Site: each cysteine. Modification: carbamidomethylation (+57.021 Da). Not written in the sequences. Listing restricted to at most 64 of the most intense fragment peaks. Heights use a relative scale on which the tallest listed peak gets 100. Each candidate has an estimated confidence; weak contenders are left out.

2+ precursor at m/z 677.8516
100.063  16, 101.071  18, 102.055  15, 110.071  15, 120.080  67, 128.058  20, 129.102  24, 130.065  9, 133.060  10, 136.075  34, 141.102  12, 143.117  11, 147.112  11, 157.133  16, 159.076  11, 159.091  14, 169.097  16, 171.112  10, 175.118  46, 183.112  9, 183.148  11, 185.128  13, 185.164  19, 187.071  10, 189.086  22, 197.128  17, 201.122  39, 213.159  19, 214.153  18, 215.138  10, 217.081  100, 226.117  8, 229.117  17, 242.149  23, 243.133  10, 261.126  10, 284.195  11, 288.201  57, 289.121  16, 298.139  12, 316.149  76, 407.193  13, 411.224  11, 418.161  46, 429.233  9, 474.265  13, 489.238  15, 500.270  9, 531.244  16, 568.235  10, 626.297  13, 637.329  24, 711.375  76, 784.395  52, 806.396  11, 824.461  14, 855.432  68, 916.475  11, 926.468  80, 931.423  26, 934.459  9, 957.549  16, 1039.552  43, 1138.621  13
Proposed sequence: SEVLAAFYADLR
Conf.: secure, 99%
Competing matches: none found
PTMs: none | Theoretical neutral mass: 1353.6929 Da | Share of listed intensity explained: 61% | Bond coverage: 9 of 11 | Residues the ladder does not order: S1-E2, A9-D10
Peak annotations: {"102.055": "immonium E", "120.080": "immonium F", "136.075": "immonium Y", "157.133": "int LA-28", "159.076": "int AD-28", "175.118": "y1", "185.128": "int LA", "185.164": "int VL-28", "187.071": "int AD", "189.086": "a2", "201.122": "int EV-28", "213.159": "int VL", "217.081": "b2", "229.117": "int EV", "284.195": "int VLA", "288.201": "y2", "298.139": "b3-18", "316.149": "b3", "411.224": "b4-18", "429.233": "b4", "474.265": "y4", "500.270": "b5", "637.329": "y5", "784.395": "y6", "855.432": "y7", "926.468": "y8", "934.459": "b9-18", "1039.552": "y9", "1138.621": "y10"}

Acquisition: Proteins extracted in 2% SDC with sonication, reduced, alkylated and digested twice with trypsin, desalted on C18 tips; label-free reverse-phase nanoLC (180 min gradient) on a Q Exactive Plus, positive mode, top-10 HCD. Sample details: organism: Synechococcus; treatment: cyanophage infection. The proteins underwent trypsin digestion. Ions fragmented via HCD.